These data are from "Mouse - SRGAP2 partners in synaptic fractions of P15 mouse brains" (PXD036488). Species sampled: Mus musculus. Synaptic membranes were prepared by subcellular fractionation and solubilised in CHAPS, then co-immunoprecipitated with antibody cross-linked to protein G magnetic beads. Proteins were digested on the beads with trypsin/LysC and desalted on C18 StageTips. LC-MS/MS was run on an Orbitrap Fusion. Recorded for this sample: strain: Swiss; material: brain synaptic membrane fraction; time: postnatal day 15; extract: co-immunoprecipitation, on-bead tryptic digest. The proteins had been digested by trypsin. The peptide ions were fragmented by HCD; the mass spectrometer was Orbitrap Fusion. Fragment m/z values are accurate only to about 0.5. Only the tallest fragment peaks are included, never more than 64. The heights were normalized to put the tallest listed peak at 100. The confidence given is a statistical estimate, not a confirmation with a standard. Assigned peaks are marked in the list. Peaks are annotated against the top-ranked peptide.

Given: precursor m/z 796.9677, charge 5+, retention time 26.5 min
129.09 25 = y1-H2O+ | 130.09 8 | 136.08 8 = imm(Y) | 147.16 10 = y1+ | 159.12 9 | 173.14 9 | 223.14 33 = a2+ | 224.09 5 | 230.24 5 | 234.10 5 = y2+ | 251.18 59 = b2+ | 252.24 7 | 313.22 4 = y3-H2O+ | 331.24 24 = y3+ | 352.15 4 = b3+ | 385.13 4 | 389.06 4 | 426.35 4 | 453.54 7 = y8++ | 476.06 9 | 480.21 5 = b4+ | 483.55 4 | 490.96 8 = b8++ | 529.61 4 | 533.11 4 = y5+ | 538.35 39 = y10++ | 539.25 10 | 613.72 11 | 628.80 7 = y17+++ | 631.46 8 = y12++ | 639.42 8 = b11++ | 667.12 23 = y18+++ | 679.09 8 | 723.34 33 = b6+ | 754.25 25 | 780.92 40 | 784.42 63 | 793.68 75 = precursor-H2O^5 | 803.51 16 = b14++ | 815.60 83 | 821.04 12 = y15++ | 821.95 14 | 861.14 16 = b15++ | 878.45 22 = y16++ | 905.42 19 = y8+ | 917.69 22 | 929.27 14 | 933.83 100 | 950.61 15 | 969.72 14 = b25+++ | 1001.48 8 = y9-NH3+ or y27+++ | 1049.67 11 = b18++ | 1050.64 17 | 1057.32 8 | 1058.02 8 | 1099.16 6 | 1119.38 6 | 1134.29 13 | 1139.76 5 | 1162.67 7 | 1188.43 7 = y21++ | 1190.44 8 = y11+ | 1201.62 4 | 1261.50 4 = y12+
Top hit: HLTQQDTRPAEQSLDM[Oxidation]DDKDYSEADGLSERTTPSK, probability 0.99
Modifications: oxidation on M16
Elemental formula: C162H258N48O67S
Protein match: Band 4.1-like protein 1 (Epb41l1, Q9Z2H5)
Position in protein: 48-82